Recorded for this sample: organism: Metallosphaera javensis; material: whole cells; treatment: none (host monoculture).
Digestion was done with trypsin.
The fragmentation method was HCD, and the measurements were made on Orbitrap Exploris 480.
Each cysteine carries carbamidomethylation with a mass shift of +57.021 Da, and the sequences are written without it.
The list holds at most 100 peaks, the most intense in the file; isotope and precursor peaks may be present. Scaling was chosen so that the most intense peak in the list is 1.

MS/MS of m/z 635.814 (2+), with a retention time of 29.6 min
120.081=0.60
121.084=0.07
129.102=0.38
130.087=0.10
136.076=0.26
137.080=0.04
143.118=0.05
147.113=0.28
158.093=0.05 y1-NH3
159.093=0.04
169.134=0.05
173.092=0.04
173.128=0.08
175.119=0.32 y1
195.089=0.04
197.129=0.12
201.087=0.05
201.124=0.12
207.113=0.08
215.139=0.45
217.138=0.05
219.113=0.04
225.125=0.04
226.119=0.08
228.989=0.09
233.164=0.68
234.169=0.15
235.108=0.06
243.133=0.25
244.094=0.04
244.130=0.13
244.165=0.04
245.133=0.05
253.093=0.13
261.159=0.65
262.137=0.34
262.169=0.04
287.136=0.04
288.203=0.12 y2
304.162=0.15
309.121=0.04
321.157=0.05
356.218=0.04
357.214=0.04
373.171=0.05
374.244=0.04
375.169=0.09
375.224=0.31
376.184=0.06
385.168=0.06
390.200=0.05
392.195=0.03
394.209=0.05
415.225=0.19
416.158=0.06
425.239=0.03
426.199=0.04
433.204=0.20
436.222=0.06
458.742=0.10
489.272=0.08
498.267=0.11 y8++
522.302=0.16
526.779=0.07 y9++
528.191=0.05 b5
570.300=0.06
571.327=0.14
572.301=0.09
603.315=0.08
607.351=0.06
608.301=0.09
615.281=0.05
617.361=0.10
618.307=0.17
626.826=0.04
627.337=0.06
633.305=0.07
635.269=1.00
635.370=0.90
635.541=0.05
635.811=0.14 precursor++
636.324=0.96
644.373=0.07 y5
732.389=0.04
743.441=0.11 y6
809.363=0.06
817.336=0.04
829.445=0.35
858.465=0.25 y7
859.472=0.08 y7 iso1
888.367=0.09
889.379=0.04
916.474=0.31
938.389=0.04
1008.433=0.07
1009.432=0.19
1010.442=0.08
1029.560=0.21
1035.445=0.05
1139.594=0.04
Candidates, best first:
1. MSGHDVNLEIR: 0.90
PTMs: none; Formula: C52H87N17O18S; Calculated monoisotopic mass: 1269.6136 Da; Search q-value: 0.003